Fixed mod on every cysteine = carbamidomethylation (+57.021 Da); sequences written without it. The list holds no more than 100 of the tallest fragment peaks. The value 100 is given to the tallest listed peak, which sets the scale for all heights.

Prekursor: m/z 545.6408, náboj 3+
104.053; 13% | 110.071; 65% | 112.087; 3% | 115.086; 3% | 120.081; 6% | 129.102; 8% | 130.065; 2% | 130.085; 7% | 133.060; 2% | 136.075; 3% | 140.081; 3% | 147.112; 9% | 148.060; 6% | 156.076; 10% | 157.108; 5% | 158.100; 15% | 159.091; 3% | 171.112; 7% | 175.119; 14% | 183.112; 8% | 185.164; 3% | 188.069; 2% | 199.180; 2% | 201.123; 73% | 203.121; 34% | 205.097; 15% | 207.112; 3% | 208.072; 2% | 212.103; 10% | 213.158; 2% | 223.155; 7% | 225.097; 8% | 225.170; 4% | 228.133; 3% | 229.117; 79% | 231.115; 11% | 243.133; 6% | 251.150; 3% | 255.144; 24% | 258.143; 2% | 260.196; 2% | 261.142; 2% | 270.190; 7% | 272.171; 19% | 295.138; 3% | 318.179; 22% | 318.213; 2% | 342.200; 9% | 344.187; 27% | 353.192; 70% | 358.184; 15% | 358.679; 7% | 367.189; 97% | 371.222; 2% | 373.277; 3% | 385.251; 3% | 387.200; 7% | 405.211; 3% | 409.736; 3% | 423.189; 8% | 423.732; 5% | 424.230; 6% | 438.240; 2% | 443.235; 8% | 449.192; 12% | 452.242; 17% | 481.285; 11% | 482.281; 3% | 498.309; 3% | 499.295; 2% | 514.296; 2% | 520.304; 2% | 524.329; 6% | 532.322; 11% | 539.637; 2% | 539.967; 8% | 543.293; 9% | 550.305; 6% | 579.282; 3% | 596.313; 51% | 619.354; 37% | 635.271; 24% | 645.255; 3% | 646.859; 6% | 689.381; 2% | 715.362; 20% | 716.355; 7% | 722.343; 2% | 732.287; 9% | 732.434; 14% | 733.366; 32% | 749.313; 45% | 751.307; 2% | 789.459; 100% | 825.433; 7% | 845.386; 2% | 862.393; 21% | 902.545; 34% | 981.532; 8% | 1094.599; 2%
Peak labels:
| m/z | ion |
|---|---|
| 110.071 | H immonium |
| 112.087 | R-NH3 immonium |
| 120.081 | F immonium |
| 157.108 | y1-H2O |
| 171.112 | int(IG) |
| 175.119 | y1 |
| 183.112 | int(IS-H2O) |
| 201.123 | int(IS) |
| 212.103 | int(PN) |
| 223.155 | int(HI-CO) |
| 251.150 | int(HI) |
| 255.144 | y2-NH3 |
| 258.143 | int(GIS) |
| 270.190 | b2 |
| 272.171 | y2 |
| 358.184 | b6-H2O²⁺ |
| 358.679 | b6-NH3²⁺ |
| 367.189 | b6²⁺ |
| 385.251 | y3 |
| 405.211 | int(GISF) |
| 423.732 | b7²⁺ |
| 424.230 | b7²⁺ 13C |
| 443.235 | b8-H2O²⁺ |
| 452.242 | b8²⁺ |
| 481.285 | b4 |
| 520.304 | y9²⁺ |
| 532.322 | y4 |
| 539.637 | parent-H2O³⁺ |
| 539.967 | parent-NH3³⁺ |
| 543.293 | b10-H2O²⁺ |
| 579.282 | b5-NH3 |
| 596.313 | b5 |
| 619.354 | y5 |
| 715.362 | b6-H2O |
| 732.434 | y6 |
| 733.366 | b6 |
| 789.459 | y7 |
| 902.545 | y8 |
Best candidate: RLPNN(deam)HIGISFIPR
Match confidence: highly likely
Other candidates: none
Mods: deamidation on N5 | Elemental formula: C74H119N23O19 | Share of listed intensity explained: 56% | From protein: Filamin-B (FLNB, O75369) | Protein's organism: Homo sapiens

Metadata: The sample material stems from Homo sapiens. Experimental condition: run type: fraction series; strain: HCCLM3; material: cells; health: hepatocellular carcinoma; method: Q Exactive, data-dependent LC-MS/MS. Fragmentation by HCD.